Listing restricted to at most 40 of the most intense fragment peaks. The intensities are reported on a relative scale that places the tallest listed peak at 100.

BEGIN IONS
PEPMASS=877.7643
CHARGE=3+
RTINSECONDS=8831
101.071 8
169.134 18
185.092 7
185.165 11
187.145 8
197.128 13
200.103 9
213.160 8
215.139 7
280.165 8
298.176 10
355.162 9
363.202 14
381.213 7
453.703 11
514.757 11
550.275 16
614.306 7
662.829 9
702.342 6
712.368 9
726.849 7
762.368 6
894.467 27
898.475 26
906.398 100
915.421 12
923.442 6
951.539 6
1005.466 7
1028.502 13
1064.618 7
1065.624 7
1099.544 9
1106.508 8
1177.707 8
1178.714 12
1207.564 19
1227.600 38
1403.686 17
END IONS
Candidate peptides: {"TPPPSYNSALAQPVTTVPSMGETER picked at isotope +1": "highly likely"}
Mods: none
Chemical formula: C113H180N30O40S
Matched intensity: 58%
Neutral mass: 2630.271 Da (M+1 peak)
Order taken from the database: T1-A9, P13-V14, P18-R25
Annotated peaks:
y8+: 906.40
b12+: 1227.60
y11+: 1207.56
internal PV-CO: 169.13
y13+: 1403.69
b10+: 1028.50
internal PV: 197.13
b9+: 915.42
y8++: 453.70
internal PVT: 298.18
b11+: 1099.54
internal AQ: 200.10
y10+: 1106.51
internal PVT-H2O: 280.17
imm(Q): 101.07
y9+: 1005.47
internal PS: 185.09
y13++: 702.34

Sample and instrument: The sample was sourced from Homo sapiens. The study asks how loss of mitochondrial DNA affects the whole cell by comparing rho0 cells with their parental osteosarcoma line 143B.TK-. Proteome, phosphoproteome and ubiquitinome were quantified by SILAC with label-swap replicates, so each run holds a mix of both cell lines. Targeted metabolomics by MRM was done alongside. The sample: material: cells; strain: 143B.TK- and its rho0 derivative (mixed); method: SILAC labelling, Q Exactive; silac mix: rho0 cells versus parental 143B.TK- cells. The proteins were cleaved with trypsin. MS2 fragmentation method: HCD.